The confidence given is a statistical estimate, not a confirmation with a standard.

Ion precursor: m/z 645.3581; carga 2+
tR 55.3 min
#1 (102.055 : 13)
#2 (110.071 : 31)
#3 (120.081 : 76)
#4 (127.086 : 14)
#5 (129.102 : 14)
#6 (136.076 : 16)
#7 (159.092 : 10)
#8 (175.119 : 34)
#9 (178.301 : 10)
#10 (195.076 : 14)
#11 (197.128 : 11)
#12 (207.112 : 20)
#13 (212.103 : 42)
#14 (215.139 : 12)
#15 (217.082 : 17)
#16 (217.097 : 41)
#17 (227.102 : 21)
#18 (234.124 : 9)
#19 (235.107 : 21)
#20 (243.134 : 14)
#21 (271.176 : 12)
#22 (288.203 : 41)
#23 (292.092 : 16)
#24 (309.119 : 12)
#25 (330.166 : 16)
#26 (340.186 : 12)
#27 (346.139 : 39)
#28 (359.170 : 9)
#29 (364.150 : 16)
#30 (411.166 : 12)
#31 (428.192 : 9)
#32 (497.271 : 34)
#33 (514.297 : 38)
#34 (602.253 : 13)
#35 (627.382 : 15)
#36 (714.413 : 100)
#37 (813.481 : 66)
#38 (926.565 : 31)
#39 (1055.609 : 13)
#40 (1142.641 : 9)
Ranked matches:
- FSELVSLPELR: 99%
Modified residues: none; Chemical formula: C59H96N14O18; Calculated monoisotopic mass: 1288.7027 Da; Error: -0.8 ppm; From protein: chitinase (O3P69_016939, A0AAW0TT13); Residues: 118-128; Taxon: Scylla paramamosain; Stretches of unproven order: P8-E9
Fragment annotation: {"102.06": "Imm-E", "120.08": "Imm-F", "175.12": "y_1", "207.11": "a_2", "215.14": "internal-EL-CO", "217.08": "internal-SE", "217.10": "b_2-H2O", "227.10": "internal-PE", "235.11": "b_2", "243.13": "internal-EL", "271.18": "y_2-NH3", "288.20": "y_2", "330.17": "internal-SEL", "340.19": "internal-LPE", "346.14": "b_3-H2O", "364.15": "b_3", "497.27": "y_4-NH3", "514.30": "y_4", "627.38": "y_5", "714.41": "y_6", "813.48": "y_7", "926.57": "y_8", "1055.61": "y_9", "1142.64": "y_10"}

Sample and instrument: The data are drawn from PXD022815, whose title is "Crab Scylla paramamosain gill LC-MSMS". The sample was prepared from Scylla paramamosain. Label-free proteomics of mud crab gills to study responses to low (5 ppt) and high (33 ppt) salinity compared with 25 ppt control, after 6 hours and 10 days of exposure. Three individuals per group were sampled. Enzyme used for proteolysis: trypsin. Fragmentation was carried out by HCD, with Orbitrap Fusion Lumos as the instrument.